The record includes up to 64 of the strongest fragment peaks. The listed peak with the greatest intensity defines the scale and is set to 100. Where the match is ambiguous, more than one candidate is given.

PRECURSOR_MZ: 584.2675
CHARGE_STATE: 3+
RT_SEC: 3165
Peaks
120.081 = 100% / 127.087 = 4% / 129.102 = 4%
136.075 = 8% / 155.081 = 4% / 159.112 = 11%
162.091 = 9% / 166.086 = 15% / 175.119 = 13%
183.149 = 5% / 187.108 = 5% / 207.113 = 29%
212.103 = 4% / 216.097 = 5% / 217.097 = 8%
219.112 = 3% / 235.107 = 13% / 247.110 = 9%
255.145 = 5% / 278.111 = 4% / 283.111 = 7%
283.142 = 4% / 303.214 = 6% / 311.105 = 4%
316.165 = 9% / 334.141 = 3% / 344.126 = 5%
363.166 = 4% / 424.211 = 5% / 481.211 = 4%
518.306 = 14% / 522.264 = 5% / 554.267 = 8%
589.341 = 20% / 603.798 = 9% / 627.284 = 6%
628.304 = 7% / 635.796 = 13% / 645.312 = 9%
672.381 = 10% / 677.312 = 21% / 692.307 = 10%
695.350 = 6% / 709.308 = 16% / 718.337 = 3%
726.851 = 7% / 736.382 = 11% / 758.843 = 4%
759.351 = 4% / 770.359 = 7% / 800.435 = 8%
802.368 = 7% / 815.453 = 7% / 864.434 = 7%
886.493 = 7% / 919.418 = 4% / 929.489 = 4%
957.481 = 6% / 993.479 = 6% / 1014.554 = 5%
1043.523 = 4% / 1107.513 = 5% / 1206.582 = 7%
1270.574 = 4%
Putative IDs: {"FSVM[Oxidation]YNEQM[Oxidation]ASQKR": "confident, 99%"}
Modified residues: oxidation on M4 and oxidation on M9
Calculated monoisotopic mass: 1749.7814 Da
Cleavages seen: 12 of 13
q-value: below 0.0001
Protein match: UbiE1 (Tmt1a, Q1XG79)
Location: 43-56
Peaks accounted for:
120.081	immonium F
136.075	immonium Y
159.112	int. SV-CO
175.119	y1
187.108	int. SV
207.113	a2
216.097	int. SQ
217.097	b2-H2O
235.107	b2
247.110	int. VM[Oxidation]
278.111	int. YN
283.111	int. M[Oxidation]Y-CO
303.214	y2
311.105	int. M[Oxidation]Y
316.165	b3-H2O
334.141	int. SVM[Oxidation]
424.211	y7-NH3++
481.211	b4
518.306	y4
522.264	y9-CH4SO++
554.267	y9++
589.341	y5
603.798	y10-CH4SO++
627.284	y10-NH3++
635.796	y10++
672.381	y6-CH4SO
677.312	y11-CH4SO++
709.308	y11++
726.851	y12-CH4SO++
736.382	y6
758.843	y12++
759.351	y12++ isotope
770.359	y13-CH4SO++
800.435	y7-CH4SO
802.368	y13++
864.434	y7
993.479	y8
1043.523	y9-CH4SO
1107.513	y9
1206.582	y10-CH4SO
1270.574	y10

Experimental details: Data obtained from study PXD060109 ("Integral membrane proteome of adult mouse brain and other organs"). The sample was sourced from Mus musculus. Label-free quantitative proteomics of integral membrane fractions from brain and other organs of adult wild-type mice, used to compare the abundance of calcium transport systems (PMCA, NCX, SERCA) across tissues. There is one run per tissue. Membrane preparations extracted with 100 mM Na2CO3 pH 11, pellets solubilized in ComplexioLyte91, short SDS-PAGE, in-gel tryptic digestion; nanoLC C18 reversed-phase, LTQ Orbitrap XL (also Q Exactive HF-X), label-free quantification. Recorded for this sample: genotype: wild type; material: lung; extract: integral membrane fraction (carbonate-extracted); time: adult. Digestion protease: trypsin.